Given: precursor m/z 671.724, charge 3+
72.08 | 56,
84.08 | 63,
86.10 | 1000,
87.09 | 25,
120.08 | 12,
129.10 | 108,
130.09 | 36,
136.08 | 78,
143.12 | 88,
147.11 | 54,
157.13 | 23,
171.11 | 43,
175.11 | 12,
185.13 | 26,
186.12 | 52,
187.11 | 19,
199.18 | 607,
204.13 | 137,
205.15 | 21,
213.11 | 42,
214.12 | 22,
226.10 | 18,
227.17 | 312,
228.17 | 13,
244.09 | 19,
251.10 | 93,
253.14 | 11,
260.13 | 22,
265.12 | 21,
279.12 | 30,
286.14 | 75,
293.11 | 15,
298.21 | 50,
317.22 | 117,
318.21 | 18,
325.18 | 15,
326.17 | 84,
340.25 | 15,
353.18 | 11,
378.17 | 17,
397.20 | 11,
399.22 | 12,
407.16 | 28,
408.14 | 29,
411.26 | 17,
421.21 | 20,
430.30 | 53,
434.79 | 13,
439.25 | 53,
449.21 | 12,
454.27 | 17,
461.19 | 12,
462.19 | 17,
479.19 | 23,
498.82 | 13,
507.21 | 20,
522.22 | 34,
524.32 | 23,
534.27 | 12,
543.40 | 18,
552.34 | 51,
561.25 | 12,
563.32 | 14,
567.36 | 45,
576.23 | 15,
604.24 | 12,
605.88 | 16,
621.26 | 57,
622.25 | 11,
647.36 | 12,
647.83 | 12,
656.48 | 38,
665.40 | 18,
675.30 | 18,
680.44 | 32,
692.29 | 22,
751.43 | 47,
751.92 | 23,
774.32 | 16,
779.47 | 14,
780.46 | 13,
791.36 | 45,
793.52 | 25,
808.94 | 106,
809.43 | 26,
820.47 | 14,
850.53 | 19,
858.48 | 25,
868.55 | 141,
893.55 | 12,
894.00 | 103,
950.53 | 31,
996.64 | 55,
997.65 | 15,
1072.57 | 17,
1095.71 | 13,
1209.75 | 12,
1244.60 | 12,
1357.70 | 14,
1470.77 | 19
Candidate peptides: {"LLAVDYENVKPDILLLGK": "almost certain"}
Monoisotopic mass: 2012.1558 Da; Share of listed intensity explained: 80%; Bond coverage: 15 of 17; From protein: Ornithine aminotransferase, mitochondrial (410582, A0A7M7IW91); Location: 325-342; Protein's organism: Apis mellifera; Order not fixed by the main ion series: Y6-E7, P11-D12
Peak assignments: 86.10 is immonium L/I, 199.18 is a2, 227.17 is b2, 868.55 is y8, 204.13 is y2, 317.22 is y3, 129.10 is y1-H2O, 808.94 is y14(2+), 894.00 is y16(2+), 143.12 is internal-AV-CO, 326.17 is internal-PDI, 136.08 is immonium Y, 286.14 is internal-AVD, 84.08 is immonium K-NH3, 72.08 is immonium V, 996.64 is y9, 147.11 is y1, 439.25 is internal-PDIL, 430.30 is y4, 186.12 is y2-H2O, 552.34 is internal-PDILL, 298.21 is b3, 751.43 is y13(2+), 171.11 is internal-AV, 656.48 is y6, 130.09 is y1-NH3, 950.53 is y17(2+), 408.14 is internal-DYE, 407.16 is internal-YEN, 185.13 is internal-LA, 858.48 is y15(2+), 751.92 is y13(2+) isotope, 157.13 is internal-LA-CO, 214.12 is internal-NV, 265.12 is internal-YE-CO, 507.21 is internal-VDYE, 1470.77 is b13, 850.53 is y8-H2O, 187.11 is y2-NH3, 244.09 is internal-EN, 543.40 is y5, 454.27 is internal-KPDI, 378.17 is internal-VDY, 293.11 is internal-YE, 997.65 is y9 isotope, 1357.70 is b12, 498.82 is y9(2+), 228.17 is internal-VK, 1095.71 is y10, 434.79 is y8(2+), 1209.75 is y11, 399.22 is internal-LAVD

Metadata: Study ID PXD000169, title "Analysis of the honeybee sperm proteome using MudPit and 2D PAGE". Sampled organism(s): Apis mellifera. The sample: material: sperm; time: adult male, 2-3 weeks after emergence; method: MudPIT, strong cation exchange then C18, Agilent QTOF. Digestion: trypsin.